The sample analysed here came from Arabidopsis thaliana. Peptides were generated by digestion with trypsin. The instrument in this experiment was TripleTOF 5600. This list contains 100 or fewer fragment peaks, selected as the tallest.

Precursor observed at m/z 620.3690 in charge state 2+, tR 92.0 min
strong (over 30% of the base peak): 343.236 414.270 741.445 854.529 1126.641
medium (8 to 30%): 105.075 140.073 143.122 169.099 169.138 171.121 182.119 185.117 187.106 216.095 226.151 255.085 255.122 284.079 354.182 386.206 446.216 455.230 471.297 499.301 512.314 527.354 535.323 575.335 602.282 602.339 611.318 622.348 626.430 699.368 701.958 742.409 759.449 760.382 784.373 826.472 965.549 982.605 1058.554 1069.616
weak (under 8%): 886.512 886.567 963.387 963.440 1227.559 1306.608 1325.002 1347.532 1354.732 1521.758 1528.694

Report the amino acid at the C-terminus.
K (lysine).

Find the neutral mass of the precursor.
Evaluating 2 × (m/z − 1.00728) gives 1238.723 Da.

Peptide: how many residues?
A total of 12 residues.

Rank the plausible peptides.
LGSQLDVLAPVK
P(correct): 99%
Alternatives: -

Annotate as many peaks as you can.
{"y7": 741.445, "y4": 414.270, "y3": 343.236, "y8": 854.529, "y11": 1126.641, "y5": 527.354, "y9-NH3": 965.549, "y10²⁺": 535.323, "y10": 1069.616, "b4": 386.206, "y6": 626.430, "b8": 826.472, "AP internal": 169.099, "y9": 982.605}